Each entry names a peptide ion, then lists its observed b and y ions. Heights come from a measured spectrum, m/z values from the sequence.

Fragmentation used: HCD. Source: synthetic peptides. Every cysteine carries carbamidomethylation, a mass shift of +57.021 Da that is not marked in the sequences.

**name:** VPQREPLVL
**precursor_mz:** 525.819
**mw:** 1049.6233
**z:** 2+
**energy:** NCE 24
#mz,rel. int.,assignment
132.102,10,y1
197.128,4,b2
231.170,22,y2
354.195,4,b6^2+
410.737,76,b7^2+
441.307,5,y4
460.272,100,b8^2+
476.285,86,y8^2+
481.288,2,b4
610.331,9,b5
707.383,2,b6
726.451,3,y6
820.468,60,b7
854.509,11,y7
919.536,20,b8
951.562,7,y8
$$$$

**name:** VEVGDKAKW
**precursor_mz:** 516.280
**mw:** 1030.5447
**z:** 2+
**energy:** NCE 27
#mz,rel. int.,assignment
205.097,19,y1
229.118,100,b2
324.179,1,y5^2+
328.187,27,b3
333.192,9,y2
352.690,14,y6^2+
385.208,2,b4
402.224,20,y7^2+
404.229,27,y3
466.745,10,y8^2+
500.235,3,b5
532.324,26,y4
628.330,2,b6
647.351,48,y5
699.367,12,b7
704.373,45,y6
803.441,32,y7
827.462,8,b8
932.484,6,y8
$$$$

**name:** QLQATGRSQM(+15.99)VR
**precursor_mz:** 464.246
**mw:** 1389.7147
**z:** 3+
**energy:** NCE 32
#mz,rel. int.,assignment
175.119,14,y1
242.150,11,b2
274.187,4,y2
370.208,2,b3
396.711,1,y6^2+
421.223,5,y3
421.728,2,b8^2+
425.222,33,y7^2+
475.745,53,y8^2+
511.264,94,y9^2+
549.281,4,y4
575.293,100,y10^2+
631.835,13,y11^2+
636.313,7,y5
$$$$

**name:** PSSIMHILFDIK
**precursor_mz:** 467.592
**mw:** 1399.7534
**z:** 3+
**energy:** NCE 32
#mz,rel. int.,assignment
147.113,59,y1
185.092,12,b2
260.197,100,y2
272.124,6,b3
327.157,39,b6^2+
375.224,9,y3
383.699,20,b7^2+
385.208,12,b4
440.241,12,b8^2+
443.263,7,y7^2+
508.784,7,y8^2+
513.776,1,b9^2+
516.249,12,b5
522.292,13,y4
565.326,3,y9^2+
571.289,17,b10^2+
608.842,6,y10^2+
635.376,29,y5
652.358,15,y11^2+
653.308,29,b6
748.460,19,y6
766.392,7,b7
879.476,3,b8
885.519,14,y7
1016.560,8,y8
1026.544,2,b9
1141.571,4,b10
$$$$

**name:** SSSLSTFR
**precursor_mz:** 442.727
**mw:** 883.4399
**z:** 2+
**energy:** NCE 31
#mz,rel. int.,assignment
175.071,15,b2
175.119,14,y1
262.103,4,b3
322.187,7,y2
423.235,15,y3
510.267,100,y4
623.351,56,y5
710.383,69,y6
797.415,10,y7
$$$$

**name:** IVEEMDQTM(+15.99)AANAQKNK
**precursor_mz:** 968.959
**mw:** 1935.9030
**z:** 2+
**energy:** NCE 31
#mz,rel. int.,assignment
213.160,100,b2
261.156,58,y2
342.202,50,b3
389.251,58,y3
471.245,79,b4
517.309,42,y4
588.346,46,y5
602.285,17,b5
702.389,58,y6
717.312,42,b6
773.426,58,y7
798.361,21,y14^2+
844.464,75,y8
845.371,12,b7
862.883,75,y15^2+
912.417,21,y16^2+
946.419,12,b8
991.499,50,y9
1092.547,58,y10
1220.605,25,y11
1335.632,62,y12
$$$$